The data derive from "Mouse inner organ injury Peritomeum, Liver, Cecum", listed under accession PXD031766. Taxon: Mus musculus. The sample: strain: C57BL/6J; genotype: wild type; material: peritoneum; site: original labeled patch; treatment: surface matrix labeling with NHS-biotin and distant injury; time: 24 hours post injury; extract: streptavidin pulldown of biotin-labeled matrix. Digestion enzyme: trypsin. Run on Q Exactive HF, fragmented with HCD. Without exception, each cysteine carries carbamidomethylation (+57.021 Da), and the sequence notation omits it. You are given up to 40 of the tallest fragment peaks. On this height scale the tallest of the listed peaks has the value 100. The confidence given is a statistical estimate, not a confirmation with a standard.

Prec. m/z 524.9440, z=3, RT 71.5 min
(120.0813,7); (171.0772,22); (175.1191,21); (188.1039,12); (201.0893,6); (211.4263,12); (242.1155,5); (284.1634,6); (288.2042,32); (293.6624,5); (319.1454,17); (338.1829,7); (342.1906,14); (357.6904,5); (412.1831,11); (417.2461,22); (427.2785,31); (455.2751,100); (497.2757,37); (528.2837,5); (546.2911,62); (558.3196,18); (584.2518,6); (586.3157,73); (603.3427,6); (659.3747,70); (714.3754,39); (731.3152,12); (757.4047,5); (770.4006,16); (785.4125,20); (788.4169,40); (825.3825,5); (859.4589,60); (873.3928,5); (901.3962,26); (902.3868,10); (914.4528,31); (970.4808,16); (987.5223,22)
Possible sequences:
1. RANLMQAEIEELR - near certain, 99%
Calculated monoisotopic mass: 1571.8090 Da; Precursor error: +0.8 ppm; Matched intensity: 77%; Bonds covered: 10 of 12; From protein: Myosin-4 (Myh4, Q5SX39); Location: 1681-1693; Organism: Mus musculus
Interpreted peaks:
(120.0813,7) <n/a>; (171.0772,22) <n/a>; (175.1191,21) <y(1)>; (188.1039,12) <n/a>; (201.0893,6) <int AE>; (211.4263,12) <n/a>; (242.1155,5) <n/a>; (284.1634,6) <n/a>; (288.2042,32) <y(2)>; (293.6624,5) <b(5) 2+>; (319.1454,17) <n/a>; (338.1829,7) <n/a>; (342.1906,14) <b(3)>; (357.6904,5) <b(6) 2+>; (412.1831,11) <n/a>; (417.2461,22) <y(3)>; (427.2785,31) <a(4)>; (455.2751,100) <b(4)>; (497.2757,37) <n/a>; (528.2837,5) <y(4)-H2O>; (546.2911,62) <y(4)>; (558.3196,18) <a(5)>; (584.2518,6) <n/a>; (586.3157,73) <b(5)>; (603.3427,6) <n/a>; (659.3747,70) <y(5)>; (714.3754,39) <b(6)>; (731.3152,12) <n/a>; (757.4047,5) <n/a>; (770.4006,16) <y(6)-H2O>; (785.4125,20) <b(7)>; (788.4169,40) <y(6)>; (825.3825,5) <n/a>; (859.4589,60) <y(7)>; (873.3928,5) <n/a>; (901.3962,26) <n/a>; (902.3868,10) <n/a>; (914.4528,31) <b(8)>; (970.4808,16) <y(8)-NH3>; (987.5223,22) <y(8)>